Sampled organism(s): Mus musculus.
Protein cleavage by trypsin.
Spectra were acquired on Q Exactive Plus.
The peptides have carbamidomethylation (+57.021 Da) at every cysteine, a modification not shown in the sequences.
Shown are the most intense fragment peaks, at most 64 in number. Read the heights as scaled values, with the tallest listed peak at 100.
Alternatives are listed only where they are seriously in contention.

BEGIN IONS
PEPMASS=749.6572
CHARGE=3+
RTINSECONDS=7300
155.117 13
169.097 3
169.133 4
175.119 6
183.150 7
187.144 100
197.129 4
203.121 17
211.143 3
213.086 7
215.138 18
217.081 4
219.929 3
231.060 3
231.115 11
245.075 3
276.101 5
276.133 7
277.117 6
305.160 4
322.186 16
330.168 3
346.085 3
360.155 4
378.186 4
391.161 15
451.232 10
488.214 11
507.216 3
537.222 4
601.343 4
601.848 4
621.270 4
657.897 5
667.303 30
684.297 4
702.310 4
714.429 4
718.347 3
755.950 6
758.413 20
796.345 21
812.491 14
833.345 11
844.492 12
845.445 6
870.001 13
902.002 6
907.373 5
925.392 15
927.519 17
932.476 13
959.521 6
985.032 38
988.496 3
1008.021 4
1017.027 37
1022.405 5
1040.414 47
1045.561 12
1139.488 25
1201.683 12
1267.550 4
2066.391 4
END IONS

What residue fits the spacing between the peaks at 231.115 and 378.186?
Gap of 147.071 observed, consistent with residue mass 147.068 for phenylalanine (F).

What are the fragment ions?
y1 +R = 175.119, y2 +F = 322.186, y3 +E = 451.232, y5 +SE = 667.303, y6 +E = 796.345, y7 +E = 925.392, y8 +D = 1040.414, y9 +V = 1139.488, y10 +Q = 1267.550, b2 +VM = 231.115, b3 +F = 378.186, b5 +EN = 621.270, b7 +PD = 833.345, y2-NH3 = 305.160, y7-H2O = 907.373, y8-H2O = 1022.405, a2 = 203.121, int PDF = 360.155, int FEN = 391.161, int FENP = 488.214, int PDFQVD = 702.310

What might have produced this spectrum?
VMFENPDFQVDEESEEFR
Assignment confidence: 99%

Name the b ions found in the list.
b2, b3, b5 and b7.

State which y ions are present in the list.
y1, y2, y3, y5, y6, y7, y8, y9 and y10.

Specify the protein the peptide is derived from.
Nucleolar protein 10 (Nol10, Q5RJG1), residues 487 to 504.